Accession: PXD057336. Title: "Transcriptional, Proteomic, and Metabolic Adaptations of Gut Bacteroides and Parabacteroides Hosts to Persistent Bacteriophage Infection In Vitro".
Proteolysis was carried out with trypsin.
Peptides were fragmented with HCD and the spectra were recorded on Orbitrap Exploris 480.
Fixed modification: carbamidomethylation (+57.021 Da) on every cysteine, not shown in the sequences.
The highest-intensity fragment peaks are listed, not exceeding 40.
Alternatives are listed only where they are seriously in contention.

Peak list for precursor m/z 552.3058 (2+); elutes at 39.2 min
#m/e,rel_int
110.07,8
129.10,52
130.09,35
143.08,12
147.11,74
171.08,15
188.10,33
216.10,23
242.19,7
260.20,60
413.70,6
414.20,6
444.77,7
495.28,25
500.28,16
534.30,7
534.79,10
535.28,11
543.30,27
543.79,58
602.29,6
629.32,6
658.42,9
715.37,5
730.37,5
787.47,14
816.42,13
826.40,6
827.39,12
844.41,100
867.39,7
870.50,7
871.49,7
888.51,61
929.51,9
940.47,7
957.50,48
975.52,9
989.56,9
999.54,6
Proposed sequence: NTTERLELK, 0.99
PTMs: none
Formula: C46H82N14O17
Precursor error: -1.1 ppm
Intensity explained: 86%
Measured neutral mass: 1102.597 Da
Order taken from the database: none
Fragment assignments: b7 (844.41) | y1 (147.11) | y7 (888.51) | y2 (260.20) | parent-17^2 (543.79) | y1-18 (129.10) | b8 (957.50) | y1-17 (130.09) | a2 (188.10) | parent-18^2 (543.30) | y8^2 (495.28) | b2 (216.10) | y6 (787.47) | a7 (816.42) | b7-17 (827.39) | y8 (989.56) | y5 (658.42) | a8 (929.51) | y7-17 (871.49) | y2-18 (242.19) | b8-17 (940.47) | y7-18 (870.50) | b5 (602.29) | b7-18^2 (413.70) | b7-18 (826.40) | b7-17^2 (414.20) | b6 (715.37)